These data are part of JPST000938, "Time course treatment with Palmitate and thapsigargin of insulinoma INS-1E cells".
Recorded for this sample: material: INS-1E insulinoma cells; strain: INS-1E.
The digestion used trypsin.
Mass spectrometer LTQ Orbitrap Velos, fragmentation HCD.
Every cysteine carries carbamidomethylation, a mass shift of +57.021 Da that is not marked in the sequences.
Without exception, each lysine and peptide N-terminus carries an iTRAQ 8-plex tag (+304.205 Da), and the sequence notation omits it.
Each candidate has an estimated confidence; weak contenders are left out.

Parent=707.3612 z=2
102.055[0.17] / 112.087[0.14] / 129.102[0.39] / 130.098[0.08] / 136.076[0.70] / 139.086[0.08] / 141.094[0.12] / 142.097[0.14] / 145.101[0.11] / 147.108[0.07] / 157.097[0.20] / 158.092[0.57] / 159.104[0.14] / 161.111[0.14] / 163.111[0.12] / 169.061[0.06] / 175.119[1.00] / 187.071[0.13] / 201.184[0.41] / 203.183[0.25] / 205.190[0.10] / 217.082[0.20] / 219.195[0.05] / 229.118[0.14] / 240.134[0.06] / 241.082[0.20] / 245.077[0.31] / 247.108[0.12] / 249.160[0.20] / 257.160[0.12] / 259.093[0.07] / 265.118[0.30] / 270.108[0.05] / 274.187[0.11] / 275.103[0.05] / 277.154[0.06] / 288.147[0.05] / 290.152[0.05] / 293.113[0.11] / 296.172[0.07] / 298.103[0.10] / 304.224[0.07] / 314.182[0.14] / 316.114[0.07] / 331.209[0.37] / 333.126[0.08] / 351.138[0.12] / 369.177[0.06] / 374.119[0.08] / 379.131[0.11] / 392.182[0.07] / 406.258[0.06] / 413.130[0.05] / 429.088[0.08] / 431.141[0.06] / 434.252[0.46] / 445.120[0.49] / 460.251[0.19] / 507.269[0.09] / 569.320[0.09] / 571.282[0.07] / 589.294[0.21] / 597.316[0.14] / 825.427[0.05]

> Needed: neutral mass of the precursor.
The expression (m/z − 1.00728) × 2 evaluates to 1412.708 Da.

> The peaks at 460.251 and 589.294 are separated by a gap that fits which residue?
The spacing comes out at 129.043. That corresponds to glutamate (E), residue mass 129.043.

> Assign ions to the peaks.
102.055: imm(E)
112.087: imm(R-NH3)
136.076: imm(Y)
158.092: y1-NH3
175.119: y1
257.160: y2-NH3
274.187: y2
298.103: int EEG-H2O
314.182: y3-NH3
316.114: int EEG
331.209: y3
374.119: int DEE
392.182: int YID
406.258: a1
431.141: int DEEG
434.252: b1
460.251: y4
569.320: a2
571.282: y5-H2O
589.294: y5
597.316: b2
825.427: b4

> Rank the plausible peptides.
EYIDEEGVR (confidence 99%)

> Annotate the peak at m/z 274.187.
The ion y2 gives the peak at m/z 274.187; it corresponds to the last 2 residues (VR), charge 1+.

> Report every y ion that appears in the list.
y1, y2, y3, y4 and y5.

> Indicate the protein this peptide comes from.
Sin3A associated protein 130 (Sap130, A0ABK0MAF5, Rattus norvegicus), residues 902 to 910; it is shared, with other genes numbering 1.

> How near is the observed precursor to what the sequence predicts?
The calculated m/z is 707.3618, so the error is -0.8 ppm.